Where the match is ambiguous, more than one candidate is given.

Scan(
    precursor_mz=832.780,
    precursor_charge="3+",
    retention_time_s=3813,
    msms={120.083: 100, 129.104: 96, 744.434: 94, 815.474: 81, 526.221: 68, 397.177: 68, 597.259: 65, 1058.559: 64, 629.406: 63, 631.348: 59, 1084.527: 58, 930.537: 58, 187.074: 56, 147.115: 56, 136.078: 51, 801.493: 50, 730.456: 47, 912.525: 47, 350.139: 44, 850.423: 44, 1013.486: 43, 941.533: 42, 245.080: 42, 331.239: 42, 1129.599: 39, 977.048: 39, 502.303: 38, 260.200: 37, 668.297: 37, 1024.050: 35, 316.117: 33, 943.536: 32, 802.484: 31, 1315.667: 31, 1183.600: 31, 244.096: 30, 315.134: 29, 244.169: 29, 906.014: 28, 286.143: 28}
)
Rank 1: EGLDEAAANELKET[Dehydrated]LEATGAAVALK
Est. probability: 0.15
Could also be: EGLDEAAANELKE[Dehydrated]TLEATGAAVALK - 0.10; EGLDEAAANE[Dehydrated]LKETLEATGAAVALK - 0.10
Ions assigned (top candidate):
147.115 y1
260.200 y2
331.239 y3
629.406 y7
730.456 y8
801.493 y9
930.537 y10
906.014 y18^2
941.533 y19^2
977.048 y20^2
187.074 b2
129.104 y1-H2O
912.525 y10-H2O
397.177 b4-H2O
526.221 b5-H2O
597.259 b6-H2O
668.297 b7-H2O
244.096 internal-NE
245.080 internal-DE
286.143 internal-GLD
315.134 internal-ANE
316.117 internal-DEA

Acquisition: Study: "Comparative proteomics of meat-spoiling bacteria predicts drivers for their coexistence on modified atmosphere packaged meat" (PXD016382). Recorded for this sample: material: bacterial cells; medium: meat simulation medium; time: exponential growth phase. The proteins were cleaved with trypsin. The instrument in this experiment was Q Exactive HF-X; ions were fragmented by HCD.